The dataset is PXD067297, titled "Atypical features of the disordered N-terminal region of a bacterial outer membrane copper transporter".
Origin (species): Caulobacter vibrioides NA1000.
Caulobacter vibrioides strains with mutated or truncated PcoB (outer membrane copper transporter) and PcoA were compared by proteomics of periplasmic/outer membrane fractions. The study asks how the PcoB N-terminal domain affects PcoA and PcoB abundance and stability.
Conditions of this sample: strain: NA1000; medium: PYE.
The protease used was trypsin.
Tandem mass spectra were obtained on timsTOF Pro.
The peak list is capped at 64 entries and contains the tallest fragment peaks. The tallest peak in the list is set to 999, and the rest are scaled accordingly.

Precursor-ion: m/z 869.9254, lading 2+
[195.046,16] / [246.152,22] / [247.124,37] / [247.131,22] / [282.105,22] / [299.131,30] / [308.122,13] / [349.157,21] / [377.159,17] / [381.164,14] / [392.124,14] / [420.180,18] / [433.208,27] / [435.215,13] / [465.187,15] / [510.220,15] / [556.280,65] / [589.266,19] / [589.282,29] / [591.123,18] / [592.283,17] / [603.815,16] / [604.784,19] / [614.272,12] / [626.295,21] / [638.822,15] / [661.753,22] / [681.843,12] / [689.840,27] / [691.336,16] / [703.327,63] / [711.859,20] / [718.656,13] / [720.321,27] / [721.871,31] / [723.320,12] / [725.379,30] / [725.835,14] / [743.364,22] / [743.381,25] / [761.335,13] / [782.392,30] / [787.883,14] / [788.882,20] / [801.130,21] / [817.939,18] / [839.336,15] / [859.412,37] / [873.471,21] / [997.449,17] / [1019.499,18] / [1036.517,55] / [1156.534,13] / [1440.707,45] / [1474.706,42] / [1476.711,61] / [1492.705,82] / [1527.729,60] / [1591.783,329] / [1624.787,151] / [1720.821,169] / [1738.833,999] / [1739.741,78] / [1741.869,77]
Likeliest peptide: NPSPTFVHGVNGLGDVE (secure, 99%)
Mods: none
Formula: C76H115N21O26
Calculated mass: 1737.8322 Da
Precursor error: +2.3 ppm
Explained intensity: 64%
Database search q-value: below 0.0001
Protein: Inosine-uridine nucleoside N-ribohydrolase (CCNA_02698, A0A0H3CBA8)
Position in protein: 77-93
Species: Caulobacter vibrioides
Observed mass: 1737.836 Da
Fragment ions: p+ at 1738.833, b16+ at 1591.783, y16+ at 1624.787, b15+ at 1492.705, y7+ at 703.327, y15+ at 1527.729, b10+ at 1036.517, y14+ at 1440.707, b15-H2O+ at 1474.706, y9+ at 859.412, b3+ at 299.131, y6+ at 589.282, int. SPTF at 433.208, b7+ at 743.364, y2+ at 247.131, b3-NH3+ at 282.105, b6-H2O+ at 626.295, y14-H2O++ at 711.859, b10-NH3+ at 1019.499, b16-NH3++ at 787.883